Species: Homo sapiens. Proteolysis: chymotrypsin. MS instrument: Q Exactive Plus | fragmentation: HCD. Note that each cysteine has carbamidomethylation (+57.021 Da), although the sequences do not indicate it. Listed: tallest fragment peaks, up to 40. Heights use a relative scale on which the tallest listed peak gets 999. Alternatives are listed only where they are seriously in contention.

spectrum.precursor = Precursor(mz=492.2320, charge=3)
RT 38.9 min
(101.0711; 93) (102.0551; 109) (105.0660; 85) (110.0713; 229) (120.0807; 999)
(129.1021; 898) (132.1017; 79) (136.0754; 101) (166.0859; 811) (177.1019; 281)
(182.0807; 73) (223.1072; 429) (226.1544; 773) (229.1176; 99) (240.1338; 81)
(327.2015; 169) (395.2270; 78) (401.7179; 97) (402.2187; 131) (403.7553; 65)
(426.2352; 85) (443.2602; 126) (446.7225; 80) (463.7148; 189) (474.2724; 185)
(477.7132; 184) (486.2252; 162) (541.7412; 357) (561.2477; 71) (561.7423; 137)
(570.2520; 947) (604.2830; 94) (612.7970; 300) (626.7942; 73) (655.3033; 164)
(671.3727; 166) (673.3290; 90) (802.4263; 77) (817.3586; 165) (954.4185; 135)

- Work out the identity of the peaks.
  y1 166.0859; y2 223.1072; b7 817.3586; b8 954.4185; b8²⁺ 477.7132; b9²⁺ 541.7412; b10²⁺ 570.2520; b11²⁺ 626.7942; b12²⁺ 655.3033; b10-H2O²⁺ 561.2477; b10-NH3²⁺ 561.7423; p-H2O³⁺ 486.2252; immonium Q 101.0711; immonium E 102.0551; immonium H 110.0713; immonium F 120.0807

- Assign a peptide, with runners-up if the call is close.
  SCVRANEHQGIGF
Probability correct: 99%

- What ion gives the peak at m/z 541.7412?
  The peak at m/z 541.7412 belongs to b9²⁺, i.e. the first 9 residues (SCVRANEHQ), charge 2+.

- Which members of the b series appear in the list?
  b7, b8, b9, b10, b11 and b12.